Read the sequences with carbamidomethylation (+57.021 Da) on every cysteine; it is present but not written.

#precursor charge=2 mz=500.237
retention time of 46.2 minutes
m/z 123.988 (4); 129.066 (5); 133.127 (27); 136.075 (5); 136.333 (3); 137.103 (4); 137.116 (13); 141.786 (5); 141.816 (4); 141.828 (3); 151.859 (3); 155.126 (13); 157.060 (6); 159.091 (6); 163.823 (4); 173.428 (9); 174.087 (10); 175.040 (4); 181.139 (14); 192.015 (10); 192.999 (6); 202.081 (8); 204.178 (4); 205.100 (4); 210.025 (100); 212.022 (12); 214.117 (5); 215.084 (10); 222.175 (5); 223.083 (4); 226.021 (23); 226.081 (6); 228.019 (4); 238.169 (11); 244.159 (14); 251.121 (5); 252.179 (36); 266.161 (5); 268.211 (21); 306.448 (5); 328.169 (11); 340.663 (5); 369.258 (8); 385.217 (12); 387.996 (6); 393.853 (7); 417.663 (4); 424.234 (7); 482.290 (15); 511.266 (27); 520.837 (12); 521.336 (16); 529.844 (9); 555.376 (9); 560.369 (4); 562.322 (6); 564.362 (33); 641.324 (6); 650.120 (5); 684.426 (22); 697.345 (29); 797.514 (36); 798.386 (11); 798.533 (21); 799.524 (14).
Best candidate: NSTWSGESK[Label:2H(4)]
Estimated confidence: 0.80
Measured neutral mass: 998.459 Da
Peak annotations: 697.35 (y6), 133.13 (y1-H2O), 511.27 (y5), 238.17 (y2), 798.39 (y7), 174.09 (a2), 202.08 (b2), 424.23 (y4), 159.09 (Imm-W), 340.66 (y6-NH3++)

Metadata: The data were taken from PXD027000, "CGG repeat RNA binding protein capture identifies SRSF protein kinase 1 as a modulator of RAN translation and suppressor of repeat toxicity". The sample derives from Homo sapiens. The study captures proteins bound to CGG repeat RNA inside cells to find regulators of repeat-associated non-AUG (RAN) translation in FXTAS. HEK293T cells were SILAC-labelled, with light cells expressing a PP7-tagged AUG-nLuc control RNA, medium cells a CGG100 repeat RNA and heavy cells a GGGGCC70 repeat RNA. Tagged RNAs were pulled down via FLAG-tagged PP7 coat protein under basal conditions or after thapsigargin-induced stress, in two independent experiments. Sample details: strain: HEK293T; material: cells; extract: FLAG pull-down of PP7-tagged RNA. Proteolytic enzyme: trypsin. Acquisition details: instrument Orbitrap Fusion, fragmentation HCD.